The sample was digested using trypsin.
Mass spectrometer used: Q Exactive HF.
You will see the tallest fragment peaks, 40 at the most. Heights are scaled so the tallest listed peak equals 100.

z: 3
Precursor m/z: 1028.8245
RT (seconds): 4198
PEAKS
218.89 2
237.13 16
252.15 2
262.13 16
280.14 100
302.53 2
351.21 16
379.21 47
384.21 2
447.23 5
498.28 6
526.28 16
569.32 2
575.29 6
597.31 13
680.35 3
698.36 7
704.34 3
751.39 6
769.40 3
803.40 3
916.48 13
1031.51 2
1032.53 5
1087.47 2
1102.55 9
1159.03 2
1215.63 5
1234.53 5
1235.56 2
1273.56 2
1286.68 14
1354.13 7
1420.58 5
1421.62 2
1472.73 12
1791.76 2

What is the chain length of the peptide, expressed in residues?
The peptide has 30 residues.

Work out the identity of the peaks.
237.13 (int. HV), 252.15 (a3), 262.13 (b3-H2O), 280.14 (b3), 351.21 (a4), 379.21 (b4), 447.23 (y4), 498.28 (a5), 526.28 (b5), 569.32 (a6), 575.29 (y5), 597.31 (b6), 680.35 (b7-H2O), 698.36 (b7), 704.34 (y6), 751.39 (b8-H2O), 769.40 (b8), 803.40 (y7), 916.48 (y8), 1031.51 (y9), 1102.55 (y10), 1215.63 (y11), 1354.13 (b27-H2O^2), 1472.73 (y14)

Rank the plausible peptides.
AAHVFATAPDSDRASDADAIADLVEQSGQR
Est. probability: 99%

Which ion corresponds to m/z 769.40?
What appears at m/z 769.40 is b8, namely the first 8 residues (AAHVFATA), charge 1+.

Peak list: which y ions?
y4, y5, y6, y7, y8, y9, y10, y11 and y14.

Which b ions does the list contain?
b3, b4, b5, b6, b7 and b8.

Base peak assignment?
For m/z 280.14, the assignment is b3: the first 3 residues (AAH), charge 1+.